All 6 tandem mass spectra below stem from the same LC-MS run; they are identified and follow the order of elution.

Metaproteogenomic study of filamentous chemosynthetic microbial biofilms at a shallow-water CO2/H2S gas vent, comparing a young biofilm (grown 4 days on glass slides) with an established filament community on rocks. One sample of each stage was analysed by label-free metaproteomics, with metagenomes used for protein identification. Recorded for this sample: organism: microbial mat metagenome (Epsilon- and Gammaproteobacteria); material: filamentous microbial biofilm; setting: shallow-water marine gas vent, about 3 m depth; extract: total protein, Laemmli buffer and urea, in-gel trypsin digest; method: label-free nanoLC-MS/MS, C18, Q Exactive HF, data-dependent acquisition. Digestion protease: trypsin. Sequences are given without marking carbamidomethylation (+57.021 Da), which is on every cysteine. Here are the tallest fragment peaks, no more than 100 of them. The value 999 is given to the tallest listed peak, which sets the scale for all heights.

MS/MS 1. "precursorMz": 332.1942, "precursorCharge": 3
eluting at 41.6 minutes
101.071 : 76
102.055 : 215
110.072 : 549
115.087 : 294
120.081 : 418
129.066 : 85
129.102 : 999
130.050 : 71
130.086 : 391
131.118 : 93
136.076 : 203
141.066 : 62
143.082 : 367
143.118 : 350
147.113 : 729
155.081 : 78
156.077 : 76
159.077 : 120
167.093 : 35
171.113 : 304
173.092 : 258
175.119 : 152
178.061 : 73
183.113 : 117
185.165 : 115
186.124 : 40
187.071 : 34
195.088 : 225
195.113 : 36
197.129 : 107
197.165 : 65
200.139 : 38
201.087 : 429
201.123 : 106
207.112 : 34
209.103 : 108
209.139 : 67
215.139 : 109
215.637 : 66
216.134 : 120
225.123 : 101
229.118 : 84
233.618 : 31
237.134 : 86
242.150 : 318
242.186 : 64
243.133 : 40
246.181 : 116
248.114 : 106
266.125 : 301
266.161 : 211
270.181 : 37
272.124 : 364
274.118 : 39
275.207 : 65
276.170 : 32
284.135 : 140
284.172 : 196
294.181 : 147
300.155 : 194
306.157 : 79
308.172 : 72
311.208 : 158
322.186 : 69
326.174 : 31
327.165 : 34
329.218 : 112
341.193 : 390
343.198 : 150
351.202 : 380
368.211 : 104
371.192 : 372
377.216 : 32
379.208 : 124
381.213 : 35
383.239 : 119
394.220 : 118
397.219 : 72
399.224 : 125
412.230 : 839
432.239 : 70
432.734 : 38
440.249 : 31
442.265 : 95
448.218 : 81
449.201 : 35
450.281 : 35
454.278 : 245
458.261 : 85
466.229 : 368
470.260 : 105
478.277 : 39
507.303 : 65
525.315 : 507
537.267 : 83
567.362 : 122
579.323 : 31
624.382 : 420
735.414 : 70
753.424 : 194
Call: VAAEVIAGHK
Probability correct: 99%
Alternative assignments: n/a
Cleavages seen: 8 of 9 | Measured neutral mass: 993.561 Da
Identified fragments: 147.113 = y1+, 284.172 = y2+, 341.193 = y3+, 412.230 = y4+, 525.315 = y5+, 624.382 = y6+, 753.424 = y7+, 377.216 = y7++, 171.113 = b2+, 242.150 = b3+, 371.192 = b4+, 470.260 = b5+, 129.102 = y1-H2O+, 130.086 = y1-NH3+, 266.161 = y2-H2O+, 394.220 = y4-H2O+, 735.414 = y7-H2O+, 368.211 = y7-H2O++, 143.118 = a2+, 343.198 = a4+, 442.265 = a5+, 266.125 = internal AGH, 272.124 = internal AAE, 300.155 = internal AEV, 379.208 = internal IAGH, 102.055 = imm. E, 110.072 = imm. H

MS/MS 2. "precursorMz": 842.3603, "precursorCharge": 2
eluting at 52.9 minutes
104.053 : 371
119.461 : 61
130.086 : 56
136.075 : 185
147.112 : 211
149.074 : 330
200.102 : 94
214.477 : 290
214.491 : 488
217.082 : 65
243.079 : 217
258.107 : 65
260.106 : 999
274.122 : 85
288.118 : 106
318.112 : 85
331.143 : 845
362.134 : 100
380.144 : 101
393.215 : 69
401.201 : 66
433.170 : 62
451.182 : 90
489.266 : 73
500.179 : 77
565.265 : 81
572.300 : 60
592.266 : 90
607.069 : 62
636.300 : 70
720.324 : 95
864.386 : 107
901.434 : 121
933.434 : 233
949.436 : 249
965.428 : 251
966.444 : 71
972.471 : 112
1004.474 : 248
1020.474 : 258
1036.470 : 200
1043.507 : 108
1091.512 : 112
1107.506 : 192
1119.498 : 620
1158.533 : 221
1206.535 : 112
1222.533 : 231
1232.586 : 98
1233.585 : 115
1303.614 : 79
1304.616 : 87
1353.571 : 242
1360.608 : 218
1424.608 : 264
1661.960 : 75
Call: MQAMDAATNNAGDM(ox)VK
Probability correct: 99%
Alternative assignments: n/a
Cleavages seen: 11 of 15 | Measured neutral mass: 1682.706 Da
Identified fragments: 147.112 = y1+, 393.215 = y3+, 565.265 = y5+, 636.300 = y6+, 864.386 = y8+, 965.428 = y9+, 1036.470 = y10+, 1107.506 = y11+, 1222.533 = y12+, 1353.571 = y13+, 1424.608 = y14+, 260.106 = b2+, 331.143 = b3+, 130.086 = y1-NH3+, 572.300 = y6-CH4SO+, 901.434 = y9-CH4SO+, 972.471 = y10-CH4SO+, 1043.507 = y11-CH4SO+, 1158.533 = y12-CH4SO+, 1360.608 = y14-CH4SO+, 243.079 = b2-NH3+, 200.102 = internal QA, 258.107 = internal DAA, 318.112 = internal AMD, 362.134 = internal DM(ox)V, 104.053 = imm. M

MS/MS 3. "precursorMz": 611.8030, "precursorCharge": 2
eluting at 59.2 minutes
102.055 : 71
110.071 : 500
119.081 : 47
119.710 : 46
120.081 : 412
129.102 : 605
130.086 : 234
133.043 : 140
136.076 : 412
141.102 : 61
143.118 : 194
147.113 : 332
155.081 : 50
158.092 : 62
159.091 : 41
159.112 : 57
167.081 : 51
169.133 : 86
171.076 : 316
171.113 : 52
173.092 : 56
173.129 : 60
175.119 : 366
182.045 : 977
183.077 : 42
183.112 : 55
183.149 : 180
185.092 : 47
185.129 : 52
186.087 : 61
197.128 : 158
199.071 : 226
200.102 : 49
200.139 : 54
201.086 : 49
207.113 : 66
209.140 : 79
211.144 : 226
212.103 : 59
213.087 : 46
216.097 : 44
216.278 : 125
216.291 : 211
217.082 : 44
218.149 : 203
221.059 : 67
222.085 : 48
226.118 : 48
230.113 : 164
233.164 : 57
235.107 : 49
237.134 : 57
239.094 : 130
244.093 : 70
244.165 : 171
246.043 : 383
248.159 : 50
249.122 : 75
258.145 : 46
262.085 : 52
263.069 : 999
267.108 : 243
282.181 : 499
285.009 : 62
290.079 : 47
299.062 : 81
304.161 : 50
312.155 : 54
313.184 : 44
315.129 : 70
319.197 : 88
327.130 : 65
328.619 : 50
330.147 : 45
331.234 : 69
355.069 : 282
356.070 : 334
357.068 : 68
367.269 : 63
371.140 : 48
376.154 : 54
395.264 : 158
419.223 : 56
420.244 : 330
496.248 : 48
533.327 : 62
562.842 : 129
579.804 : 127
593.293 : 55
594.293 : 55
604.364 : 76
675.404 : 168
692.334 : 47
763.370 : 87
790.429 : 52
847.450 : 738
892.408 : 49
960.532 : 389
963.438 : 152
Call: DM(ox)IGDAAITTAK
Probability correct: 99%
Alternative assignments: n/a
Cleavages seen: 10 of 11 | Measured neutral mass: 1221.591 Da
Identified fragments: 147.113 = y1+, 218.149 = y2+, 319.197 = y3+, 420.244 = y4+, 533.327 = y5+, 604.364 = y6+, 675.404 = y7+, 790.429 = y8+, 847.450 = y9+, 960.532 = y10+, 263.069 = b2+, 376.154 = b3+, 129.102 = y1-H2O+, 130.086 = y1-NH3+, 200.139 = y2-H2O+, 199.071 = b2-CH4SO+, 312.155 = b3-CH4SO+, 579.804 = precursor-CH4SO++, 244.093 = internal GDA, 315.129 = internal GDAA

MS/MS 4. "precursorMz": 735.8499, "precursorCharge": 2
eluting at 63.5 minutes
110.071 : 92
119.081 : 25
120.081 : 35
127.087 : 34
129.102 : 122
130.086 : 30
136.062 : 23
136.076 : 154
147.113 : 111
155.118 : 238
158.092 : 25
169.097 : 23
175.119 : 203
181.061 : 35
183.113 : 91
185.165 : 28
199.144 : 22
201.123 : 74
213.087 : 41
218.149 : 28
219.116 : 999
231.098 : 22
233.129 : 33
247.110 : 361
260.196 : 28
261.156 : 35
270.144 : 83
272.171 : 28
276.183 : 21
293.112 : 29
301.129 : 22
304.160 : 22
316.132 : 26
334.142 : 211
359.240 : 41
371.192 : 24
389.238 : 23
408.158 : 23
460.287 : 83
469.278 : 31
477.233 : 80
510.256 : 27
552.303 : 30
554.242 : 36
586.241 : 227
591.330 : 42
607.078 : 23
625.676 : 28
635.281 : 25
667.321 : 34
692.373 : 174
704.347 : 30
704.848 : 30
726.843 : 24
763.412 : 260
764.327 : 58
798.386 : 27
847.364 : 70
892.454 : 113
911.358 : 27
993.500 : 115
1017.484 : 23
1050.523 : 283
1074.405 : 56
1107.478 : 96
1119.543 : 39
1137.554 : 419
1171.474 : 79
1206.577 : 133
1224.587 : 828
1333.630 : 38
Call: M(ox)VSSGTEATMTAIR
Probability correct: 99%
Alternative assignments: n/a
Cleavages seen: 11 of 13 | Measured neutral mass: 1469.685 Da
Identified fragments: 175.119 = y1+, 359.240 = y3+, 460.287 = y4+, 591.330 = y5+, 692.373 = y6+, 763.412 = y7+, 892.454 = y8+, 993.500 = y9+, 1050.523 = y10+, 1137.554 = y11+, 1224.587 = y12+, 247.110 = b2+, 334.142 = b3+, 158.092 = y1-NH3+, 1119.543 = y11-H2O+, 1206.577 = y12-H2O+, 183.113 = b2-CH4SO+, 270.144 = b3-CH4SO+, 316.132 = b3-H2O+, 219.116 = a2+, 726.843 = precursor-H2O++, 213.087 = internal TE-H2O, 231.098 = internal TE

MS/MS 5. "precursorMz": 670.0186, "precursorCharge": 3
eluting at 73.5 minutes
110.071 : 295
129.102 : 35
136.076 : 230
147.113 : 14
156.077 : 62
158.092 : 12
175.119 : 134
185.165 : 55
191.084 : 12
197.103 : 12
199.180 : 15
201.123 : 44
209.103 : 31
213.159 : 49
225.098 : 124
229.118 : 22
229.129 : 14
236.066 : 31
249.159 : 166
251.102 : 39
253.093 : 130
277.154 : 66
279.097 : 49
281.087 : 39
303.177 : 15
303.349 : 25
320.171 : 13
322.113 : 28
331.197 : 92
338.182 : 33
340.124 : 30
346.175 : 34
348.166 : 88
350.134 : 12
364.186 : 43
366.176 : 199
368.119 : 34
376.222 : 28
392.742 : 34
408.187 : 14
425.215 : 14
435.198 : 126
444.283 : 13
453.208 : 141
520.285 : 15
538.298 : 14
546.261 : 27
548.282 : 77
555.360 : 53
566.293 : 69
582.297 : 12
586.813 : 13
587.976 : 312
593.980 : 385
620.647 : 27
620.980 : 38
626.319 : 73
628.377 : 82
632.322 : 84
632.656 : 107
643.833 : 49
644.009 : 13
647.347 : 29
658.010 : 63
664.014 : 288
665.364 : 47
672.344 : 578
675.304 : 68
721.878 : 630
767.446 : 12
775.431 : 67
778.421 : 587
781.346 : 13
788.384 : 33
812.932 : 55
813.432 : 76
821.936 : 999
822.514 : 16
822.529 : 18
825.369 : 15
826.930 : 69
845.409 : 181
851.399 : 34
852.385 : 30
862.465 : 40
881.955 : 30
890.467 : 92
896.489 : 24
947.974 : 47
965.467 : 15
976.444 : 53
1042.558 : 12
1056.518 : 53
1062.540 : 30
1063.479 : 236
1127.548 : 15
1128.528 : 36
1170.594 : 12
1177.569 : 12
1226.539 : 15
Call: IDHSLVGNVCERPSVVAR
Probability correct: 99%
Alternative assignments: n/a
Cleavages seen: 12 of 17 | Measured neutral mass: 2007.034 Da
Identified fragments: 175.119 = y1+, 628.377 = y6+, 392.742 = y7++, 586.813 = y10++, 643.833 = y11++, 672.344 = y12++, 721.878 = y13++, 778.421 = y14++, 821.936 = y15++, 890.467 = y16++, 593.980 = y16+++, 947.974 = y17++, 632.322 = y17+++, 229.118 = b2+, 366.176 = b3+, 453.208 = b4+, 566.293 = b5+, 665.364 = b6+, 881.955 = b16++, 158.092 = y1-NH3+, 229.129 = y2-NH3+, 767.446 = y7-NH3+, 896.489 = y8-NH3+, 1056.518 = y9-NH3+, 812.932 = y15-H2O++, 348.166 = b3-H2O+, 435.198 = b4-H2O+, 548.282 = b5-H2O+, 647.347 = b6-H2O+, 201.123 = a2+, 338.182 = a3+, 425.215 = a4+, 538.298 = a5+, 664.014 = precursor-H2O+++, 185.165 = internal LV-CO, 197.103 = internal HS-CO, 213.159 = internal LV, 225.098 = internal HS, 253.093 = internal DH, 322.113 = internal DHS-H2O, 340.124 = internal DHS, 110.071 = imm. H, 632.656 = y17+++ 13C, 813.432 = y15-H2O++ 13C

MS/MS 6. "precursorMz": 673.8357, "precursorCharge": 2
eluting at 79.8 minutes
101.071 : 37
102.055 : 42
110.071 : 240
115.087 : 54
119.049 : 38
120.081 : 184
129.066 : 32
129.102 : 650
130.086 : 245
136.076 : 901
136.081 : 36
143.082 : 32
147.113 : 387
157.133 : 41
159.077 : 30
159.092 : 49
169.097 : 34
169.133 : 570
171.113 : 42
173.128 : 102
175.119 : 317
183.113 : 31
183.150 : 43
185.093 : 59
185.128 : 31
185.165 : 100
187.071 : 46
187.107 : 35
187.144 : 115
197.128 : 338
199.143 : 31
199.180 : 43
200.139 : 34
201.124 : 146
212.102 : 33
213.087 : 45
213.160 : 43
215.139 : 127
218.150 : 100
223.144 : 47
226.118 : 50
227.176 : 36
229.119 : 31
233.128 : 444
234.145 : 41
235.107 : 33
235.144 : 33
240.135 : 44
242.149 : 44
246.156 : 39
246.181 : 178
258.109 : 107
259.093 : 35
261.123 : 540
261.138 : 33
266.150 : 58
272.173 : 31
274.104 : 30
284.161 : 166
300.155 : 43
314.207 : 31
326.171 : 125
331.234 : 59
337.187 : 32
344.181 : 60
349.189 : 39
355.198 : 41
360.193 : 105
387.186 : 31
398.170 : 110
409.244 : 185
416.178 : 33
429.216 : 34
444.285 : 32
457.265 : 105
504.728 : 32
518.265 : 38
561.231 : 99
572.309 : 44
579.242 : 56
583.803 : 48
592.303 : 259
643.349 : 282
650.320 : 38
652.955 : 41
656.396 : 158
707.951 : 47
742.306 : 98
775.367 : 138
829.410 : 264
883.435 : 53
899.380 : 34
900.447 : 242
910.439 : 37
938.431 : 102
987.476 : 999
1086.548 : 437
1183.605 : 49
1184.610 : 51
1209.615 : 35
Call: YPVSAGEAYYVK
Probability correct: 99%
Alternative assignments: n/a
Cleavages seen: 10 of 11 | Measured neutral mass: 1345.657 Da
Identified fragments: 147.113 = y1+, 246.181 = y2+, 409.244 = y3+, 572.309 = y4+, 643.349 = y5+, 829.410 = y7+, 900.447 = y8+, 987.476 = y9+, 1086.548 = y10+, 1183.605 = y11+, 592.303 = y11++, 261.123 = b2+, 360.193 = b3+, 518.265 = b5+, 775.367 = b8+, 938.431 = b9+, 129.102 = y1-H2O+, 130.086 = y1-NH3+, 883.435 = y8-NH3+, 429.216 = b4-H2O+, 233.128 = a2+, 101.071 = internal AG-CO, 129.066 = internal AG, 159.077 = internal SA, 169.097 = internal VS-H2O, 169.133 = internal PV-CO, 187.071 = internal GE, 187.107 = internal VS, 197.128 = internal PV, 235.107 = internal AY, 258.109 = internal AGE, 266.150 = internal PVS-H2O, 284.161 = internal PVS, 355.198 = internal PVSA, 398.170 = internal AYY, 102.055 = imm. E, 136.076 = imm. Y, 1184.610 = y11+ 13C